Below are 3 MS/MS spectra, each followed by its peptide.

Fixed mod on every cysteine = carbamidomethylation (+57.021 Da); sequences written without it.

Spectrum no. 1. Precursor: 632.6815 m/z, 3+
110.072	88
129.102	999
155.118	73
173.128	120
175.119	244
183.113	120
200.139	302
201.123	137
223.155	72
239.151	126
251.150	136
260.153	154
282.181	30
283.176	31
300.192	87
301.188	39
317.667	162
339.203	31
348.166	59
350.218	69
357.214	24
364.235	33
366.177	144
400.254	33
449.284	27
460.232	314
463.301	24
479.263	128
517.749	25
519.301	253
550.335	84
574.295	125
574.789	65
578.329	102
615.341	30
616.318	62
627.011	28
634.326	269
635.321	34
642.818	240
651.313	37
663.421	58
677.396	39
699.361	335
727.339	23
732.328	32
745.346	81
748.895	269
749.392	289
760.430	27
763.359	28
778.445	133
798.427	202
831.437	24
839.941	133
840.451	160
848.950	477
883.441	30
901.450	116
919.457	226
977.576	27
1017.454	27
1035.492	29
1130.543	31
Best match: AKTVVLHIDGLDDTSRR
Match confidence: 0.99
Competing matches: n/a
Fragment matches:
110.072	88	Imm-H
129.102	999	?
155.118	73	?
173.128	120	internal-TV-CO
175.119	244	y1
183.113	120	b2-NH3
200.139	302	b2
201.123	137	internal-TV
223.155	72	?
239.151	126	?
251.150	136	y4-H2O++
260.153	154	y4++
282.181	30	internal-TVV-H2O
283.176	31	b3-H2O
300.192	87	internal-TVV
301.188	39	b3
317.667	162	y5++
339.203	31	?
348.166	59	?
350.218	69	internal-VLH
357.214	24	?
364.235	33	internal-LHI
366.177	144	y6-H2O++
400.254	33	b4
449.284	27	internal-VVLH
460.232	314	y8++
463.301	24	internal-VLHI
479.263	128	internal-LHID
517.749	25	y9++
519.301	253	y4
550.335	84	?
574.295	125	?
574.789	65	?
578.329	102	?
615.341	30	?
616.318	62	y5-H2O
627.011	28	p-NH3+++
634.326	269	y5
635.321	34	?
642.818	240	y11++
651.313	37	?
663.421	58	?
677.396	39	?
699.361	335	y12++
727.339	23	?
732.328	32	y6-NH3
745.346	81	?
748.895	269	y13++
749.392	289	y13++ isotope
760.430	27	?
763.359	28	?
778.445	133	?
798.427	202	y14++
831.437	24	?
839.941	133	y15-H2O++
840.451	160	?
848.950	477	y15++
883.441	30	?
901.450	116	y8-H2O
919.457	226	y8
977.576	27	b9
1017.454	27	y9-NH3
1035.492	29	?
1130.543	31	y10-NH3

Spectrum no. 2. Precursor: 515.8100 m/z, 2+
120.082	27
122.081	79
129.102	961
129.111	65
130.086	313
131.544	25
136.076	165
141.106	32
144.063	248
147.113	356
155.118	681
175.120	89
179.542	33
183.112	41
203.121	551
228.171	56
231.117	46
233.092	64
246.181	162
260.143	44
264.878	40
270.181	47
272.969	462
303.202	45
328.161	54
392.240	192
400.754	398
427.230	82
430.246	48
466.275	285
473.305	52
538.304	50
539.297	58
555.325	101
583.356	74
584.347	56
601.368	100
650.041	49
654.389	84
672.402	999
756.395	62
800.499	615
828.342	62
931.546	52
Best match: VMKAQQVVK
Match confidence: 0.90
Competing matches: n/a
Fragment matches:
120.082	27	?
122.081	79	?
129.102	961	y1-H2O
129.111	65	?
130.086	313	y1-NH3
131.544	25	?
136.076	165	?
141.106	32	?
144.063	248	?
147.113	356	y1
155.118	681	?
175.120	89	?
179.542	33	?
183.112	41	?
203.121	551	a2
228.171	56	y2-H2O
231.117	46	b2
233.092	64	?
246.181	162	y2
260.143	44	internal-MK
264.878	40	?
270.181	47	?
272.969	462	?
303.202	45	?
328.161	54	internal-AQQ
392.240	192	y7-NH3++
400.754	398	y7++
427.230	82	internal-AQQV
430.246	48	b4
466.275	285	y8++
473.305	52	y4
538.304	50	?
539.297	58	?
555.325	101	?
583.356	74	?
584.347	56	y5-NH3
601.368	100	y5
650.041	49	?
654.389	84	?
672.402	999	y6
756.395	62	?
800.499	615	y7
828.342	62	?
931.546	52	y8

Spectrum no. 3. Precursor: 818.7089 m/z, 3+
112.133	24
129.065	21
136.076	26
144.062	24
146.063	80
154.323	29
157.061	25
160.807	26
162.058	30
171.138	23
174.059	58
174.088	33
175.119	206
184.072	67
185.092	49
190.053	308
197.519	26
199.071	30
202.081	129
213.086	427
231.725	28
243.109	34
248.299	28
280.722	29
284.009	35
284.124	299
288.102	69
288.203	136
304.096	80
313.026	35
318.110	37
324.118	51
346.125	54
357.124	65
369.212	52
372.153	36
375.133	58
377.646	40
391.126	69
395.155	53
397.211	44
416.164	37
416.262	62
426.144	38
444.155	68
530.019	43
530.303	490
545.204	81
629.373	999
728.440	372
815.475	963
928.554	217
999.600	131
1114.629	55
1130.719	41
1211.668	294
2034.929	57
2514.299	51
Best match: [Acetyl]-MNSSTSTM[Oxidation]SEEPDALSVVNQLR
Match confidence: 0.99
Competing matches: n/a
Fragment matches:
112.133	24	?
129.065	21	?
136.076	26	?
144.062	24	?
146.063	80	a1
154.323	29	?
157.061	25	?
160.807	26	?
162.058	30	?
171.138	23	?
174.059	58	b1
174.088	33	internal-NS-CO
175.119	206	y1
184.072	67	internal-NS-H2O
185.092	49	internal-PD-CO
190.053	308	?
197.519	26	?
199.071	30	?
202.081	129	internal-NS
213.086	427	internal-PD
231.725	28	?
243.109	34	internal-NQ
248.299	28	?
280.722	29	?
284.009	35	?
284.124	299	internal-PDA
288.102	69	b2
288.203	136	y2
304.096	80	?
313.026	35	?
318.110	37	?
324.118	51	?
346.125	54	internal-SEE
357.124	65	b3-H2O
369.212	52	?
372.153	36	?
375.133	58	b3
377.646	40	?
391.126	69	?
395.155	53	?
397.211	44	internal-PDAL
416.164	37	?
416.262	62	y3
426.144	38	?
444.155	68	b4-H2O
530.019	43	?
530.303	490	y4
545.204	81	b5-H2O
629.373	999	y5
728.440	372	y6
815.475	963	y7
928.554	217	y8
999.600	131	y9
1114.629	55	y10
1130.719	41	?
1211.668	294	y11
2034.929	57	?
2514.299	51	?

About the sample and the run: Species: Homo sapiens. Proteins were digested with trypsin. The fragments were produced by HCD.